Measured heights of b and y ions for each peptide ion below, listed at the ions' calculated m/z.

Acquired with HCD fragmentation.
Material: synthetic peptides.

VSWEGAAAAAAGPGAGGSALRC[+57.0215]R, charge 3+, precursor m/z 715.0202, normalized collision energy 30
175.119, 10 y1; 187.108, 30 b2; 502.230, 30 b4; 551.283, 40 y11++; 579.793, 120 y12++; 615.312, 100 y13++; 630.288, 10 b6; 650.831, 230 y14++;
686.349, 350 y15++; 701.325, 10 b7; 721.868, 430 y16++; 757.386, 470 y17++; 772.362, 10 b8; 792.905, 170 y18++; 821.416, 999 y19++; 885.937, 500 y20++;
978.977, 110 y21++; 1022.492, 90 y22++

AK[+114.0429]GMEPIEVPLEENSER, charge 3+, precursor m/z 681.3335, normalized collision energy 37
175.119, 110 y1; 304.162, 20 y2; 314.182, 30 b2; 364.673, 80 b6++; 391.194, 20 y3; 487.233, 130 y8++; 502.244, 40 b4; 505.237, 130 y4;
631.287, 310 b5; 634.279, 160 y5; 728.340, 60 b6; 763.322, 350 y6; 841.424, 150 b7; 876.406, 300 y7; 970.466, 160 b8; 973.458, 999 y8;
1069.535, 30 b9; 1072.527, 70 y9; 1201.570, 60 y10

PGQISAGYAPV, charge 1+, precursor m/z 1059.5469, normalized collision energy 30
215.139, 180 y2; 283.140, 999 b3; 286.176, 50 y3; 396.224, 400 b4; 483.256, 160 b5; 554.293, 120 b6; 611.315, 100 b7; 774.378, 250 b8;
845.415, 330 b9

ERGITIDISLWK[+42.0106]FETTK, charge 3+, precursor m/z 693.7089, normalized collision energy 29
147.113, 130 y1; 248.160, 50 y2; 349.208, 160 y3; 393.211, 120 b7++; 449.753, 30 b8++; 478.251, 150 y4; 491.256, 240 y7++; 493.269, 90 b9++;
547.798, 50 y8++; 557.304, 130 b5; 625.319, 460 y5; 642.851, 40 b11++; 670.388, 160 b6; 727.904, 30 b12++; 785.415, 779 b7; 795.425, 569 y6;
898.499, 250 b8; 981.504, 999 y7; 985.531, 270 b9; 1094.588, 200 y8; 1098.615, 330 b10; 1181.620, 200 y9; 1284.695, 80 b11